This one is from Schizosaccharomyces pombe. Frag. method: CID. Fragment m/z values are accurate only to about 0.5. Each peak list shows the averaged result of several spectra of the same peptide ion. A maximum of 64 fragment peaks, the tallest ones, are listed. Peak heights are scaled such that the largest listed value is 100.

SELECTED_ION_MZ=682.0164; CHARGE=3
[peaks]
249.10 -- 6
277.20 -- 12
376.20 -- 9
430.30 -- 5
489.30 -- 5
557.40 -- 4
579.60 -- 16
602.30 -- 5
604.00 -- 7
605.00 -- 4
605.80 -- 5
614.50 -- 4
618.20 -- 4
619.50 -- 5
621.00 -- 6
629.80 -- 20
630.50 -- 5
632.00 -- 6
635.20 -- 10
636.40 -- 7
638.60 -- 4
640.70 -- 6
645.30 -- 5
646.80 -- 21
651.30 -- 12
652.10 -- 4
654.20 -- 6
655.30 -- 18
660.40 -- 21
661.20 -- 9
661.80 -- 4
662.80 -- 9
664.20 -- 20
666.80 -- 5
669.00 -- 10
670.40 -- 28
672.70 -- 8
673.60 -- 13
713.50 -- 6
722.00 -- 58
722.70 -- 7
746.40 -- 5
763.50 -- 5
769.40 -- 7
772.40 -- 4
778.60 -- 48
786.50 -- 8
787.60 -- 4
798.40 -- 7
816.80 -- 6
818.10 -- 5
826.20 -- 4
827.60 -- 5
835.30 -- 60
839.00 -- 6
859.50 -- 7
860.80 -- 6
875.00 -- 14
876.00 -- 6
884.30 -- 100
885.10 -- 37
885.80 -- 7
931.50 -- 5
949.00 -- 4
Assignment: FEVLLALTNLASHDEESR (firm, 99%)
Mods: none
Molecular formula: C89H142N24O31
Cleavages seen: 11 of 17
From protein: Ring assembly protein 3 (rng3, O74994)
Residues: 555-572
Species: Schizosaccharomyces pombe
Order not shown by the fragments: N9-S12, D14-E15, E16-R18
Identified fragments:
249.10: a2
277.20: b2
376.20: b3
489.30: b4
579.60: y10²⁺
602.30: b5
629.80: y11²⁺
635.20: y5
655.30: b6-H2O
673.60: b6
722.00: y13²⁺
772.40: y6
778.60: y14²⁺
786.50: b7
787.60: b7 isotope
827.60: b15²⁺
835.30: y15²⁺
884.30: y16²⁺
949.00: y17²⁺